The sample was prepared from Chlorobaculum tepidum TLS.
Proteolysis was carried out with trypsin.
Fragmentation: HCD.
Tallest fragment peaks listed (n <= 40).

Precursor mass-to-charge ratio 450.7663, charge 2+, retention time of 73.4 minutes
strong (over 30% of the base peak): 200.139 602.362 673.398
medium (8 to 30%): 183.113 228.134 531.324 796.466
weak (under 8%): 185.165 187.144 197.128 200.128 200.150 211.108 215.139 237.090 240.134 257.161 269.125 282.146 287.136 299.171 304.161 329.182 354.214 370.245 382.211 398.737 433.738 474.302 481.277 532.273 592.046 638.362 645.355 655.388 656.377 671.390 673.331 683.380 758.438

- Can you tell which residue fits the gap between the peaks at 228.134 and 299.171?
  Delta = 71.037; match: alanine (A) (residue mass 71.037).

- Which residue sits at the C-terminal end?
  Residue: arginine (R).

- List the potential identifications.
  NIAAGSLVR
Estimated confidence: 99%

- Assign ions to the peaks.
  200.139 is a2, 211.108 is b2-NH3, 228.134 is b2, 257.161 is y2-NH3, 282.146 is b3-NH3, 287.136 is int(AAGS), 299.171 is b3, 329.182 is int(AGSL), 370.245 is y3-NH3, 474.302 is y4, 531.324 is y5, 602.362 is y6, 655.388 is y7-H2O, 656.377 is y7-NH3, 673.398 is y7

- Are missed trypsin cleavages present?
  No, none.

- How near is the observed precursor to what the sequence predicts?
  Calculation gives m/z 450.7667, hence an error of -0.9 ppm.